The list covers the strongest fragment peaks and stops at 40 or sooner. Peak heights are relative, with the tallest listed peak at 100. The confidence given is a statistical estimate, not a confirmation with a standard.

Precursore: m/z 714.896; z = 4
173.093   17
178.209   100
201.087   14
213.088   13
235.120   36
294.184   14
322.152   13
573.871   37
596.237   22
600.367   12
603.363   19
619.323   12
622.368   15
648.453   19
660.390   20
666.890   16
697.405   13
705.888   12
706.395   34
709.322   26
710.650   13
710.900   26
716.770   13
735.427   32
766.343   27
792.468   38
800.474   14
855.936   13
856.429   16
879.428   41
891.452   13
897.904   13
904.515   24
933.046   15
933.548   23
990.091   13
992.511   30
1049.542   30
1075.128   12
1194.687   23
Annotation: 294.184: y2, 648.453: y5, 573.871: y10 2+, 735.427: y13 2+, 904.515: y16 2+, 603.363: y16 3+, 933.046: y17 2+, 622.368: y17 3+, 716.770: y20 3+, 201.087: b2, 596.237: b5, 709.322: b6, 766.343: b7, 879.428: b8, 992.511: b9, 1049.542: b10, 855.936: b16 2+, 173.093: a2, 710.650: precursor-NH3 4+, 710.900: precursor-NH3 4+ 13C, 933.548: y17 2+ 13C
Leading candidate: AEEEHLGILGPQLHADVGDKVKIIFK, probability 90%
Modifications: none
Chemical formula: C130H210N34O38
Share of listed intensity explained: 53%
Cleavages seen: 11 of 25
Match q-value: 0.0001
Observed mass: 2855.555 Da
Order not shown by the fragments: A1-E2, E3-H5, P11-L13, H14-D16, V17-V21, K22-I24, F25-K26

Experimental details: The sample under study is from Macaca mulatta. Sample conditions: material: depleted plasma; health: cortical injury of primary motor cortex; time: 14 days after injury (before second infusion). The protein sample was treated with trypsin for digestion. Spectra from Orbitrap Fusion Lumos, fragmentation method HCD.